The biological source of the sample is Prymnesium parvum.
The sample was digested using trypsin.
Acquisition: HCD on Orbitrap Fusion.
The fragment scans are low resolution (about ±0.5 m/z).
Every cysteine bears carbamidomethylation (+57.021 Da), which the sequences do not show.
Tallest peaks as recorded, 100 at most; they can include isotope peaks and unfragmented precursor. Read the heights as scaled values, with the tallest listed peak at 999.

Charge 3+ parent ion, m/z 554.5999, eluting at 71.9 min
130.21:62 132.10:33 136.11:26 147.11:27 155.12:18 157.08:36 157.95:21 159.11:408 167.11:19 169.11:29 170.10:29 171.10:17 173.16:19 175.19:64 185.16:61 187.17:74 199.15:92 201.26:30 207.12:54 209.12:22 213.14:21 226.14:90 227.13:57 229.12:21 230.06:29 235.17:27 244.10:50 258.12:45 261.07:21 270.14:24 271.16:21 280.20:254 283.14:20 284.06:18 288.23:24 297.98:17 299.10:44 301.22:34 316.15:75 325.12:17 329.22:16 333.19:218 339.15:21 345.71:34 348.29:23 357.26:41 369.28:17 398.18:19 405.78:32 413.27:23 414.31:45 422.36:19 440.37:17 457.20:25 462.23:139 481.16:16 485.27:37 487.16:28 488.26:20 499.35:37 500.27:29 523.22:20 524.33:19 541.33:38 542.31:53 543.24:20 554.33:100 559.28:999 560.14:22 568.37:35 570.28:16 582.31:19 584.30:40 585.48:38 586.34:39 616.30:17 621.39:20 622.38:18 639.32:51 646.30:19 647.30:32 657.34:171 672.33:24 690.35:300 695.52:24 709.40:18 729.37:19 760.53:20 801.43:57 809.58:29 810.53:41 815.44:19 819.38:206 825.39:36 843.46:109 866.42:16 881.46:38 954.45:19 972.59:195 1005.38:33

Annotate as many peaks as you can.
175.19  y1 +R
333.19  y3 +GT
462.23  y4 +E
559.28  y5 +P
280.20  y5^2
690.35  y6 +M
819.38  y7 +E
1005.38  y8 +W
244.10  b2 +DK
357.26  b3 +L
414.31  b4 +G
485.27  b5 +A
586.34  b6 +T
657.34  b7 +A
843.46  b8 +W
972.59  b9 +E
157.08  y1-H2O
258.12  y2-H2O
316.15  y3-NH3
542.31  y5-NH3
672.33  y6-H2O
226.14  b2-H2O
639.32  b7-H2O
825.39  b8-H2O
159.11  imm W
560.14  y5 iso1

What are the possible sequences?
DKLGATAWEMPEGTR (0.99)

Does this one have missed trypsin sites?
1, namely after K2.

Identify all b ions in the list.
b2, b3, b4, b5, b6, b7, b8 and b9.

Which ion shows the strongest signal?
At m/z 559.28: y5, corresponding to the last 5 residues (PEGTR), charge 1+.